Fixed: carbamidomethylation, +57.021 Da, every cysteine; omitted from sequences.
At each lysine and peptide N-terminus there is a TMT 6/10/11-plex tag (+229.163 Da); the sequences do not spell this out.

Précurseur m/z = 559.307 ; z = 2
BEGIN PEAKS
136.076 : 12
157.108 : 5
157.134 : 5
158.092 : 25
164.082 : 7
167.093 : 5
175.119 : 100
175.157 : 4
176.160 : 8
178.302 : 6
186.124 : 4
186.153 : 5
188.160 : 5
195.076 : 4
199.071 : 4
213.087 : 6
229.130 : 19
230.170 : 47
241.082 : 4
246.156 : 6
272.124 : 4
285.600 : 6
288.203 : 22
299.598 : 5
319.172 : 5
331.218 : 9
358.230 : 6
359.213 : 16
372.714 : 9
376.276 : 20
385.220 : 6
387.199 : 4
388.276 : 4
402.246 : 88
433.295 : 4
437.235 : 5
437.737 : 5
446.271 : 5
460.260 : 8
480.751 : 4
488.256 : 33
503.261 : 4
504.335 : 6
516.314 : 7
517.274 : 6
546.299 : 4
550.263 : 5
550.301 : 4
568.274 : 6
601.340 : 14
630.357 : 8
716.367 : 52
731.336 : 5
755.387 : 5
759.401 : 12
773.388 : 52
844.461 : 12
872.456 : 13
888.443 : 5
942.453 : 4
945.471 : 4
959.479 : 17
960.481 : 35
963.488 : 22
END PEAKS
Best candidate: EEIDGVAR
Confidence: 99%
Modified residues: only the fixed ones; Molecular formula: C44[13C]4H81N12[15N]O17; Calculated monoisotopic mass: 1116.5978 Da; Matched intensity: 63%; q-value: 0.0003; From protein: Protein SCO1 homolog, mitochondrial (Sco1, Q5SUC9); Organism: Mus musculus; Order not shown by the fragments: none
Fragment assignments:
mz,ion
175.119,y1
246.156,y2
402.246,y4
517.274,y5
630.357,y6
759.401,y7
359.213,b1
488.256,b2
601.340,b3
716.367,b4
773.388,b5
872.456,b6
157.108,y1-H2O
158.092,y1-NH3
229.130,y2-NH3
385.220,y4-NH3
331.218,a1
460.260,a2
844.461,a6
550.301,precursor-H2O++
272.124,int. DGV
230.170,whole tag

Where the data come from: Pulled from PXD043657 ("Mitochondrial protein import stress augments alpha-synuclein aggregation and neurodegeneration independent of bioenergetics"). The sample was prepared from Mus musculus. The sample: material: spinal cord, Triton X-100 insoluble fraction; extract: 0.5% Triton X-100 insoluble fraction. Digested with trypsin. MS instrument: Orbitrap Fusion Lumos.